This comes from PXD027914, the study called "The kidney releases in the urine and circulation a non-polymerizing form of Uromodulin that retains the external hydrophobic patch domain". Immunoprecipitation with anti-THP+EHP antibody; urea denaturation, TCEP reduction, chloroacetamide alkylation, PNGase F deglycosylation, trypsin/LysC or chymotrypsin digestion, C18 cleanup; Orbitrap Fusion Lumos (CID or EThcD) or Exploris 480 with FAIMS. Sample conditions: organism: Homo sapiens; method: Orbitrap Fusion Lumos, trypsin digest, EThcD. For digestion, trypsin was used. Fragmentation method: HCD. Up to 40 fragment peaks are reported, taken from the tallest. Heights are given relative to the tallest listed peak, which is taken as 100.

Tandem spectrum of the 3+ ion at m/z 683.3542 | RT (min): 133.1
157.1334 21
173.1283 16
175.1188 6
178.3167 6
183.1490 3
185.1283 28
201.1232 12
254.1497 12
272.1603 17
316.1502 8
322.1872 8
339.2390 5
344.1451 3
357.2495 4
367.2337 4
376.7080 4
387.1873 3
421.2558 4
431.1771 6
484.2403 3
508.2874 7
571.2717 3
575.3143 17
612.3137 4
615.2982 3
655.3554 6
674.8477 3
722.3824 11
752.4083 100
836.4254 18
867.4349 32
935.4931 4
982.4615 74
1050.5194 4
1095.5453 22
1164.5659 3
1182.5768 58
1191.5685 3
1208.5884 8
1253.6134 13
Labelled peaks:
m/z 157.1334: a2
m/z 175.1188: y1
m/z 185.1283: b2
m/z 316.1502: internal-TDV
m/z 387.1873: internal-IGTD
m/z 484.2403: internal-PIGTD
m/z 575.3143: y5
m/z 612.3137: b6-H2O
m/z 722.3824: y6
m/z 836.4254: y7
m/z 935.4931: y8
m/z 1050.5194: y9
m/z 1095.5453: b11-H2O
m/z 1191.5685: y11-NH3
m/z 1208.5884: y11
Putative peptide: IAATWSPIGTDVNFGEITR
ID confidence: favoured
Lower-ranked matches: IAATWSPLGTDVNFGEITR [outside chance]
Probably mixed in: LASLDDPFSVFR [z=2] - b3 272.1603, y2 322.1872, y3 421.2558, y4 508.2874, b6 615.2982, y5 655.3554, y6 752.4083, y7 867.4349, y8 982.4615, y10 1182.5768, y11 1253.6134